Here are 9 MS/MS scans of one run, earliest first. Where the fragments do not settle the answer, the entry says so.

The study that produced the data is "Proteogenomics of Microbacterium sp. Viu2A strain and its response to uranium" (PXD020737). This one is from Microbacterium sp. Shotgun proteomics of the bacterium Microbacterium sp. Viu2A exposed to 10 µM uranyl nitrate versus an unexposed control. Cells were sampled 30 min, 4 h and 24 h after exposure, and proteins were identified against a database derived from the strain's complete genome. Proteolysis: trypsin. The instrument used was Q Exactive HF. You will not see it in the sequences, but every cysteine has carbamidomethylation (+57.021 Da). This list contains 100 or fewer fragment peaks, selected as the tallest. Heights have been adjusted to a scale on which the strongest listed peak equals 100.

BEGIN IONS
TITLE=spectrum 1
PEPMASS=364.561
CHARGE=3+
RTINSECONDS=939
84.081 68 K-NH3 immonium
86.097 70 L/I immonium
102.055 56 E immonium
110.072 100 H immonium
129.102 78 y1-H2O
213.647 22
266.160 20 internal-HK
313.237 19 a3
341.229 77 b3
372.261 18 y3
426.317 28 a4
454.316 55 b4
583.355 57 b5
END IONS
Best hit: RLAIEHKPK [70%] or RLALEHKPK [25%]
Precursor neutral mass: 1090.661 Da

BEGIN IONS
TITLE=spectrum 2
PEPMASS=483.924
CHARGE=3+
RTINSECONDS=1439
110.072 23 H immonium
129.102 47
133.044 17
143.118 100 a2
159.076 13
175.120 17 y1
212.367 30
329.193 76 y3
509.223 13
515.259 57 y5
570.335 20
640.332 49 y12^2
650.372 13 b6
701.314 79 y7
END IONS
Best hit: GIHRVSVGEGEGPR [90%]
PTMs: none | Precursor neutral mass: 1448.750 Da

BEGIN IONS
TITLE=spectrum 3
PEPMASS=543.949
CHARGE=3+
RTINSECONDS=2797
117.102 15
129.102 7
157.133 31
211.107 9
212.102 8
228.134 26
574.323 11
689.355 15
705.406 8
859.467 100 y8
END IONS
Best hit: KNAAAEADRLASDAAR [60%]
Precursor neutral mass: 1628.825 Da

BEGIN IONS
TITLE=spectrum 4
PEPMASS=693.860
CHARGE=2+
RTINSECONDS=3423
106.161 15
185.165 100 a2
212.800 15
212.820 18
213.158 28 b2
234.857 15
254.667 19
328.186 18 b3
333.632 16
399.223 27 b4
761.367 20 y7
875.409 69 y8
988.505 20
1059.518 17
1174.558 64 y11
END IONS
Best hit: IVDAINAGDEIEK [90%]
PTMs: none | Precursor neutral mass: 1385.705 Da

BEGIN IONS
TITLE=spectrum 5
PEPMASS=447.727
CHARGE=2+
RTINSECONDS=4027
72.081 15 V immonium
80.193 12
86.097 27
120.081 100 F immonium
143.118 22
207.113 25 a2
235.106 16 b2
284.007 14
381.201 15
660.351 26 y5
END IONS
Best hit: FSVEWAR [60%]
Precursor neutral mass: 893.439 Da

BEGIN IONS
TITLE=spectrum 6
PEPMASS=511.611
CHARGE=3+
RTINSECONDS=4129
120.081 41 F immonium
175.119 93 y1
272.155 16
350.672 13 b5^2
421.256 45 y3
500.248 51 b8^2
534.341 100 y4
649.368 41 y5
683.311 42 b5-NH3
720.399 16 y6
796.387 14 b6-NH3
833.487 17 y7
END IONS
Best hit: ERREELADIFVR [99%]
PTMs: none | Precursor neutral mass: 1531.811 Da

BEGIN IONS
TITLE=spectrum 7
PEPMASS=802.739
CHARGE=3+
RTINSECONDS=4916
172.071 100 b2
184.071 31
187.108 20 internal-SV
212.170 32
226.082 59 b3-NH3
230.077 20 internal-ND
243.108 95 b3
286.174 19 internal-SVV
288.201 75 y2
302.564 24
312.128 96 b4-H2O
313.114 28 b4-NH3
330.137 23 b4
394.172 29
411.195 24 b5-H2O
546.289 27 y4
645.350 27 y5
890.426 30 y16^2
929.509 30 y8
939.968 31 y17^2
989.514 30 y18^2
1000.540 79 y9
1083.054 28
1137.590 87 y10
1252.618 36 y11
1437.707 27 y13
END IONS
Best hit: NGASVVVNDLNADHANAVVEEIR [99%]
PTMs: none | Precursor neutral mass: 2405.195 Da

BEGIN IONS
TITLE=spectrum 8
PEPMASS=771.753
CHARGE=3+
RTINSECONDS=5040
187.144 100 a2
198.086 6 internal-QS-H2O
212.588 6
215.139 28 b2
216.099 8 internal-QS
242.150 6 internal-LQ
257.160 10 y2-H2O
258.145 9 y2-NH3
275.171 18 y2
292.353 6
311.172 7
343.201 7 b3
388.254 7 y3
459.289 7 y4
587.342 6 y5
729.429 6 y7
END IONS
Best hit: TLQSLAEDGVVDRSLAAQAIQK [90%]
PTMs: none | Precursor neutral mass: 2312.237 Da

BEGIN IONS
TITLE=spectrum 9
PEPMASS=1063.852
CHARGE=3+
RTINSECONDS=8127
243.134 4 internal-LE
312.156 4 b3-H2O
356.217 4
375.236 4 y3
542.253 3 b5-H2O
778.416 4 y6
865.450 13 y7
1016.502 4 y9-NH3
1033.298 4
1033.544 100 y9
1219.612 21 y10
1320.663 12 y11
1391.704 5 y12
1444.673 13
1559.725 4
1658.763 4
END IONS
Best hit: ESLETLATYGVTTGLDM[Oxidation]ATWPASQFQSLR [90%]
PTMs: oxidation on M17 | Precursor neutral mass: 3188.534 Da